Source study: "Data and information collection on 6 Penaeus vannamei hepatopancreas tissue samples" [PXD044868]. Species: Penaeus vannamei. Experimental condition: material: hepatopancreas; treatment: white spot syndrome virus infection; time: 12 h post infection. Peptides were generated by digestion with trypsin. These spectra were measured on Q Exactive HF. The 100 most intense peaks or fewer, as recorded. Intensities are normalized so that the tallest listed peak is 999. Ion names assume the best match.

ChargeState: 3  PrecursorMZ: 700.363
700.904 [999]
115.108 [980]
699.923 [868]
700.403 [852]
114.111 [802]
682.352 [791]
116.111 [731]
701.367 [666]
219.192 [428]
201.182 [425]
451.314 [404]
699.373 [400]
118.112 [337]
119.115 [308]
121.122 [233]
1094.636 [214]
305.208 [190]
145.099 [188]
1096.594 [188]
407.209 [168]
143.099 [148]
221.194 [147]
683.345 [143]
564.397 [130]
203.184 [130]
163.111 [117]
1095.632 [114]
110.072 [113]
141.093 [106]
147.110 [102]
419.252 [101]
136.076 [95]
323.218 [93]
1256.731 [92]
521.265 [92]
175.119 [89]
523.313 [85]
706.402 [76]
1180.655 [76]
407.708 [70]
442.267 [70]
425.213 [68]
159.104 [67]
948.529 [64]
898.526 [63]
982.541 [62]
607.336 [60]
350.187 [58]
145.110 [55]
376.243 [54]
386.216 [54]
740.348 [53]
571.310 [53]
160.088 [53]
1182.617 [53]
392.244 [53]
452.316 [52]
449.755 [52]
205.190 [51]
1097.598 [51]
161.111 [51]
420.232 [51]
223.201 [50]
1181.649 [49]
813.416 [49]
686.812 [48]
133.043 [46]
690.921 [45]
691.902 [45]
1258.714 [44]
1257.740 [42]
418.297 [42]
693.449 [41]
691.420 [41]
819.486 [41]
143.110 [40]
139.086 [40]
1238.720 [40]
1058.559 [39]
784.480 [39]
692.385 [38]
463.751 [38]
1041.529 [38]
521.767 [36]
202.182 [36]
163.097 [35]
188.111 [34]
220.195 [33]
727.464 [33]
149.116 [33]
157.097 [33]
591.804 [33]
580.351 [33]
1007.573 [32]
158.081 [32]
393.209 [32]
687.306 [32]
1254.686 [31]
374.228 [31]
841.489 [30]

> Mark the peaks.
110.07 imm H, 114.11 tag reporter, 115.11 tag reporter, 116.11 tag reporter, 118.11 tag reporter, 119.12 tag reporter, 121.12 tag reporter, 133.04 imm C(cam), 136.08 imm Y, 305.21 tag ion, 350.19 b3(2+), 407.21 b4(2+), 407.71 b4(2+) M+1, 442.27 b1, 451.31 y1, 452.32 y1 M+1, 463.75 b5(2+), 521.27 b6(2+), 521.77 b6(2+) M+1, 564.40 y2, 571.31 b2, 682.35 b3-17, 686.81 b10(2+), 727.46 y3, 784.48 y4, 813.42 b4, 841.49 y5, 898.53 y6, 1041.53 b6, 1058.56 y7

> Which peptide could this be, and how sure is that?
[iTRAQ8plex]-HEQNIDC[Carbamidomethyl]GGGYLK[iTRAQ8plex]
Confidence: very strong, 99%

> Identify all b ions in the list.
b1, b2, b3, b4, b5, b6 and b10.

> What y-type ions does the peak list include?
y1, y2, y3, y4, y5, y6 and y7.